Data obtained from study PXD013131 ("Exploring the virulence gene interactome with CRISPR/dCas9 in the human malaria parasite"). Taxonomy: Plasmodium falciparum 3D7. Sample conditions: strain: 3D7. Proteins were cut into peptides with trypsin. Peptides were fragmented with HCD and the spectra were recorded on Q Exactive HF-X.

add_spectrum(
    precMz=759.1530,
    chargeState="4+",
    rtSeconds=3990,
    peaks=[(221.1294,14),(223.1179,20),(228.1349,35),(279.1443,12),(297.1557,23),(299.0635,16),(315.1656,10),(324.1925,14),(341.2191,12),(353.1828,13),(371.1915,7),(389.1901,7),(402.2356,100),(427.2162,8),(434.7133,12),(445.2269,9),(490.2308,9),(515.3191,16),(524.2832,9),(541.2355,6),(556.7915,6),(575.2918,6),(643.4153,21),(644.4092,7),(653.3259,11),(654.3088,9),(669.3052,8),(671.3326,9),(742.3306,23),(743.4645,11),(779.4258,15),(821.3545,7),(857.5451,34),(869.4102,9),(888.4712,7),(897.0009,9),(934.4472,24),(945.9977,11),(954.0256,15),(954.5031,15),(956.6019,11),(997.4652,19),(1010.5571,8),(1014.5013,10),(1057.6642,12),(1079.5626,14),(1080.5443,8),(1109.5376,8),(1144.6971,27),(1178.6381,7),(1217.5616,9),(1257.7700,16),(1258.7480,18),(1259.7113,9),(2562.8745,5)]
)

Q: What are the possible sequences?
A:
1) QVLSNENTQLNSNNGYLSTVTIKIPASK | near certain, 99%

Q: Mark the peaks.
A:
228.1349 b2
297.1557 internal-LSN-H2O
315.1656 internal-LSN
324.1925 b3-NH3
341.2191 b3
402.2356 y4
515.3191 y5
524.2832 b5-H2O
643.4153 y6
653.3259 b6-H2O
654.3088 b6-NH3
671.3326 b6
857.5451 y8
869.4102 b8-NH3
888.4712 y17-NH3²⁺
897.0009 y17²⁺
954.0256 y18²⁺
956.6019 y9
997.4652 b9-NH3
1010.5571 y19²⁺
1014.5013 b9
1057.6642 y10
1144.6971 y11
1257.7700 y12

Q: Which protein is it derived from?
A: Complement C3 (C3, Q2UVX4, Bos taurus), residues 67 to 94.

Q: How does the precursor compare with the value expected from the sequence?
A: The theoretical m/z is 759.1517, which gives an error of +1.7 ppm.